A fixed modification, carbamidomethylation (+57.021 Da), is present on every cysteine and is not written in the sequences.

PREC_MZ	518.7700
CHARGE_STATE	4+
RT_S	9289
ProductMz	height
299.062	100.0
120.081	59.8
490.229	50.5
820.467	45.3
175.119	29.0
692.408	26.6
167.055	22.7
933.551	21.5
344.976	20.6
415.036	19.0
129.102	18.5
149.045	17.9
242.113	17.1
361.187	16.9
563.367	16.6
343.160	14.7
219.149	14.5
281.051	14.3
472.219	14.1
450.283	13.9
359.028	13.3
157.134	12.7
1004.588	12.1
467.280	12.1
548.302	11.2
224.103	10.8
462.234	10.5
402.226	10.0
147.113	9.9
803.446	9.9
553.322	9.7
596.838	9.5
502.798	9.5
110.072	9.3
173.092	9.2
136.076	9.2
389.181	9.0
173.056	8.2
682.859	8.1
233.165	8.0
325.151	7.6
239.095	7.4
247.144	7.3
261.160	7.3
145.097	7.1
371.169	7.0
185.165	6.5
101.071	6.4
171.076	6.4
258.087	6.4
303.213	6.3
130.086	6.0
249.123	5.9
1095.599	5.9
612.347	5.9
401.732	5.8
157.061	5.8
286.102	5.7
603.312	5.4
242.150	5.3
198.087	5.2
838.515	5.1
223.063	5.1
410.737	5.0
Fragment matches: 175.12 y1 +R; 303.21 y2 +K; 450.28 y3 +F; 563.37 y4 +L; 692.41 y5 +E; 820.47 y6 +Q; 410.74 y6 2+; 933.55 y7 +I; 467.28 y7 2+; 1004.59 y8 +A; 502.80 y8 2+; 553.32 y9 2+ +T; 596.84 y10 2+ +S; 803.45 y6-NH3; 401.73 y6-H2O 2+; 402.23 y6-NH3 2+; 101.07 immonium Q; 120.08 immonium F
ID: [Acetyl]-M[Oxidation]ASTFIGNSTAIQELFKR (confidence 0.99)
Calculated mass: 2071.0408 Da
Matched intensity: 34%
Protein: Tubulin beta-6 chain (TUBB6, Q9BUF5)
Position in protein: 363-380
Order not fixed by the main ion series: M1-N8

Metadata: Organism: Homo sapiens. The sample was digested using trypsin. Fragmentation type: HCD.